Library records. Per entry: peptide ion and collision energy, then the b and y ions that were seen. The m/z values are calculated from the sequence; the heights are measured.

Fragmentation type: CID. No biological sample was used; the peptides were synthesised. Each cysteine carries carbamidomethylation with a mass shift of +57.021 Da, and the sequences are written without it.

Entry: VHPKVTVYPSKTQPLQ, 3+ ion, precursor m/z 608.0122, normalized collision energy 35
237.13 17 [b2]; 357.21 5 [y3]; 357.71 4 [y6^2+]; 381.24 2 [b7^2+]; 449.75 27 [y8^2+]; 462.77 15 [b8^2+]; 485.27 1 [y4]; 511.30 3 [b9^2+]
531.28 13 [y9^2+]; 561.35 2 [b5]; 580.82 2 [y10^2+]; 586.32 2 [y5]; 662.40 2 [b6]; 669.38 1 [b12^2+]; 714.41 2 [y6]; 733.41 22 [b13^2+]
744.92 2 [y13^2+]; 761.47 6 [b7]; 781.94 3 [b14^2+]; 793.45 100 [y14^2+]; 801.45 4 [y7]; 838.48 47 [b15^2+]; 898.50 27 [y8]; 924.53 11 [b8]
1061.56 3 [y9]

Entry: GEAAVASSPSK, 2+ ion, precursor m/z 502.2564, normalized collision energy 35
147.11 3 [y1]; 187.07 11 [b2]; 234.14 3 [y2]; 258.11 17 [b3]; 329.15 24 [b4]; 331.20 23 [y3]; 373.71 2 [y8^2+]; 409.22 13 [y9^2+]
418.23 46 [y4]; 428.21 59 [b5]; 473.75 12 [y10^2+]; 576.30 100 [y6]; 586.28 33 [b7]; 673.32 12 [b8]; 675.37 48 [y7]; 746.40 17 [y8]
770.37 1 [b9]; 817.44 20 [y9]; 857.40 6 [b10]

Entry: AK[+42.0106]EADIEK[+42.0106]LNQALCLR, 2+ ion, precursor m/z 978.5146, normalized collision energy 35
288.20 4 [y2]; 371.19 7 [b3]; 442.23 3 [b4]; 448.23 55 [y3]; 541.79 1 [b9^2+]; 557.26 8 [b5]; 561.32 37 [y4]; 632.35 49 [y5]
670.34 17 [b6]; 760.41 29 [y6]; 799.38 16 [b7]; 857.94 9 [y14^2+]; 874.46 100 [y7]; 943.00 1 [y15^2+]; 969.49 12 [b8]; 987.54 50 [y8]
1082.57 46 [b9]; 1157.65 49 [y9]; 1196.62 16 [b10]; 1286.69 68 [y10]; 1324.67 29 [b11]; 1395.71 30 [b12]; 1399.77 16 [y11]; 1508.80 45 [b13]
1514.80 14 [y12]; 1585.84 11 [y13]; 1668.83 10 [b14]; 1714.88 7 [y14]; 1781.91 14 [b15]

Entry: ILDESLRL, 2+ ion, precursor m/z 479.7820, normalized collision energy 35
227.18 27 [b2]; 244.66 2 [y4^2+]; 288.20 5 [y2]; 342.20 7 [b3]; 366.70 1 [y6^2+]; 401.29 5 [y3]; 414.23 26 [b7^2+]; 423.24 12 [y7^2+]
471.24 10 [b4]; 488.32 10 [y4]; 558.28 2 [b5]; 617.36 10 [y5]; 671.36 2 [b6]; 732.39 100 [y6]; 827.46 7 [b7]; 845.47 9 [y7]

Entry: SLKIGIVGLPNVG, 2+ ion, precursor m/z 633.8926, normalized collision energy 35
329.22 7 [b3]; 386.20 82 [y4]; 442.30 8 [b4]; 489.82 1 [b10^2+]; 499.32 13 [b5]; 533.83 22 [y11^2+]; 546.84 9 [b11^2+]; 556.31 28 [y6]
590.38 3 [y12^2+]; 596.38 60 [b12^2+]; 612.41 52 [b6]; 655.38 40 [y7]; 711.48 54 [b7]; 768.50 11 [b8]; 825.48 7 [y9]; 881.58 100 [b9]
938.57 60 [y10]; 978.63 2 [b10]; 1066.66 8 [y11]; 1092.68 5 [b11]

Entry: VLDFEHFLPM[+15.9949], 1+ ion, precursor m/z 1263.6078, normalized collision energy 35
660.32 3 [y5]; 741.36 6 [b6]; 789.36 5 [y6]; 888.43 38 [b7]; 936.43 1 [y7]; 1001.51 100 [b8]; 1098.56 3 [b9]